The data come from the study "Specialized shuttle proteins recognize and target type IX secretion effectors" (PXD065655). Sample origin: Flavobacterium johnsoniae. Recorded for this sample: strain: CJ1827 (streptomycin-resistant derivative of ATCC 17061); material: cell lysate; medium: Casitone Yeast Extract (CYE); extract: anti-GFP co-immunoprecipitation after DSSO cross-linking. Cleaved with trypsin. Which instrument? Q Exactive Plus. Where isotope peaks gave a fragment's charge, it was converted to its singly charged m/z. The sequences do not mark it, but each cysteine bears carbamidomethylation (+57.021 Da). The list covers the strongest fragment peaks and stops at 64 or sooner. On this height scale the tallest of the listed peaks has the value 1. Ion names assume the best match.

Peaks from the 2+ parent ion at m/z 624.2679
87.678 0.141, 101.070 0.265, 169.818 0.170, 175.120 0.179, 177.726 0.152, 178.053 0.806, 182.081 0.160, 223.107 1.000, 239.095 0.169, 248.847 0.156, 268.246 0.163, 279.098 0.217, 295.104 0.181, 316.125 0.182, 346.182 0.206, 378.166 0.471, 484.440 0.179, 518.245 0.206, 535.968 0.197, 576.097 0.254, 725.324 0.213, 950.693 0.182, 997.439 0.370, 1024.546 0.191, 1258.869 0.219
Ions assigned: {"175.120": "y1", "346.182": "y3", "725.324": "y6", "997.439": "y9", "223.107": "a2", "101.070": "immonium Q"}
Best hit: SYGSQTYDNGR (90%)
Formula: C51H74N16O21 | Monoisotopic mass: 1246.5214 Da | Bonds covered: 4 of 10 | From protein: beta-N-acetylhexosaminidase (SAMN05444388_102381, A0A1M5J4G6) | Organism: Flavobacterium johnsoniae | Observed mass: 1246.521 Da | Order taken from the database: S1-Y2, G3-Q5, T6-D8, N9-G10